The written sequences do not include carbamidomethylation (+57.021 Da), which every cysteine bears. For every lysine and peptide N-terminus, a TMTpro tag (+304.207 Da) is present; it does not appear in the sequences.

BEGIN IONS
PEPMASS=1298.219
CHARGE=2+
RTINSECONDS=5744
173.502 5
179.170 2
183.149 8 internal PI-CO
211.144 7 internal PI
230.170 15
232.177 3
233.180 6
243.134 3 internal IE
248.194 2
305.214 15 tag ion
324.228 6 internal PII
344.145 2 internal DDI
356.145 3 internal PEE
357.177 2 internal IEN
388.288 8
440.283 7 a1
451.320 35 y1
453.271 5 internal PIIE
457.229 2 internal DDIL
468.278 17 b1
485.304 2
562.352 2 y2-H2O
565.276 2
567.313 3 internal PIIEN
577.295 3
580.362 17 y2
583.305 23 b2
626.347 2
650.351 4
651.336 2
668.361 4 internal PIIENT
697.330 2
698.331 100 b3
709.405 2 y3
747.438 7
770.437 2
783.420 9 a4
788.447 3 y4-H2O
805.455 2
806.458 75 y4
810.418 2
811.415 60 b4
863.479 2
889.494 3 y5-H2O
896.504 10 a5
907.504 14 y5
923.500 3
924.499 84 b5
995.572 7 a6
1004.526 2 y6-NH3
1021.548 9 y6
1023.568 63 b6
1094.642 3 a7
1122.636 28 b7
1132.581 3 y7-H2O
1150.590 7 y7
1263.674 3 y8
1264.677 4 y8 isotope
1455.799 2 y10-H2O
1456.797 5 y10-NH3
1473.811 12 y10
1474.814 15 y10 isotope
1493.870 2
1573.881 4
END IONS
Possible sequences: {"YDDILVVPIIENTPEEK": "near certain, 99%"}
Mods: only the fixed ones | Formula: C106[13C]14H193N21[15N]4O37 | Intensity explained: 90% | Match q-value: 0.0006 | Organism: Rattus norvegicus | Precursor neutral mass: 2594.423 Da | Stretches of unproven order: P8-I9

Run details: This sample is of Rattus norvegicus origin. Sample conditions: material: whole brain. Protease used: trypsin. The measurements used Orbitrap Fusion as the mass spectrometer and HCD for fragmentation.